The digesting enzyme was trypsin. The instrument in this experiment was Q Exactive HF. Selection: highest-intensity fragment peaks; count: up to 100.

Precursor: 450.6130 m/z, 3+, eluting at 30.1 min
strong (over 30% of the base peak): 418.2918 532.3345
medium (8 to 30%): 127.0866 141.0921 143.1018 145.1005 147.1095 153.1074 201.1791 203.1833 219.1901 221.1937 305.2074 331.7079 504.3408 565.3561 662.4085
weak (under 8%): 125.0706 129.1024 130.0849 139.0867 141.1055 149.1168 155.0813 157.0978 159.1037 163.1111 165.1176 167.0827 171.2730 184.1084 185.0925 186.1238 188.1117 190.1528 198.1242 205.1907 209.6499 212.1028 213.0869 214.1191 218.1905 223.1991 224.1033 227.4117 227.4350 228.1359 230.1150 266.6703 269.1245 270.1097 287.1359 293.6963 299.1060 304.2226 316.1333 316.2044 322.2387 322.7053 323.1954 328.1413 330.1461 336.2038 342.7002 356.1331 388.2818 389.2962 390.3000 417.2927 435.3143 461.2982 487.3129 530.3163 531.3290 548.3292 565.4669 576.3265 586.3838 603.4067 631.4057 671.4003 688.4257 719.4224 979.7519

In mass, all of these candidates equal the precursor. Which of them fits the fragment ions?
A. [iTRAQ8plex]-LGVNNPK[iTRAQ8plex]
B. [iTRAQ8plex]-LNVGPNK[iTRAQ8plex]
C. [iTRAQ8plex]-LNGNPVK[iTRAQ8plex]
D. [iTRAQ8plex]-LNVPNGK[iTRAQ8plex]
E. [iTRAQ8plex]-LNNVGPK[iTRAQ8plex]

B
Matching b and y ions: 4 for A, 8 for B, 2 for C, 4 for D and 2 for E.

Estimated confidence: highly likely, 95%
Assigned peaks:
532.33: b2
418.29: b1
565.36: y2
305.21: tag ion
127.09: internal GP-CO
504.34: a2
331.71: y3(2+)
662.41: y3
155.08: internal GP
548.33: y2-NH3
212.10: internal PN
603.41: a3
688.43: b4
631.41: b3
719.42: y4
390.30: a1
323.20: y3-NH3(2+)
184.11: internal PN-CO
671.40: b4-NH3
269.12: internal GPN